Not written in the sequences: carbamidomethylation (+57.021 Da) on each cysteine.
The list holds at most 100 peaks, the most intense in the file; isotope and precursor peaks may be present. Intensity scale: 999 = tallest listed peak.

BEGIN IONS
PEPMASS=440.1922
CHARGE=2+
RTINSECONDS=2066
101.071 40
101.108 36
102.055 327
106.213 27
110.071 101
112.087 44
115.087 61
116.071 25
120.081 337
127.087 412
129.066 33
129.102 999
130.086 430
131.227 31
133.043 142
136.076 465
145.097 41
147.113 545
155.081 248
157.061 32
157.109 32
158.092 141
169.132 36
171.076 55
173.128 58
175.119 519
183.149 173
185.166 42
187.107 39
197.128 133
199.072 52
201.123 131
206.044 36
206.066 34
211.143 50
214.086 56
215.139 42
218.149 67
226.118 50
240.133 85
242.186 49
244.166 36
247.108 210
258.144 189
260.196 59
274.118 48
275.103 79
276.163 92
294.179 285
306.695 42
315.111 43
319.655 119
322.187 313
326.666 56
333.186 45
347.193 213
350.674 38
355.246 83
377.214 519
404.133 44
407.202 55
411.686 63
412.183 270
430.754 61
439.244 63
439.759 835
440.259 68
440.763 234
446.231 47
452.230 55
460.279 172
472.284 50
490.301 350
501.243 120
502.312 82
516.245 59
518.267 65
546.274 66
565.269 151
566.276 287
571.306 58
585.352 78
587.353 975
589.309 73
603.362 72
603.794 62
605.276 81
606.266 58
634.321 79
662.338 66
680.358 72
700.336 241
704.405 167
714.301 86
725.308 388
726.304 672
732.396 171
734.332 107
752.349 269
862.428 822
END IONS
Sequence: GPCNEFR
Assignment confidence: very likely, 95%
Formula: C36H54N12O12S
Calculated mass: 878.3705 Da
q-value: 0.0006
Protein match: GH27752p (Dmel\CG8813, Q9VQI4)
Residues: 175-181
Organism: Drosophila melanogaster
Observed mass: 878.370 Da
Residues the ladder does not order: N4-E5
What each peak is: immonium E (102.055), immonium R-NH3 (112.087), immonium F (120.081), a2 (127.087), immonium C(cam) (133.043), b2 (155.081), y1-H2O (157.109), y1-NH3 (158.092), y1 (175.119), b3 (315.111), y2 (322.187), y6 2+ (411.686), y4 (565.269), y5 (725.308)

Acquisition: Derived from Drosophila melanogaster. Sample conditions: strain: w1118; material: sperm from seminal vesicles; time: 7 days old; medium: cornmeal medium. Protease used: trypsin. For these measurements the instrument was Q Exactive.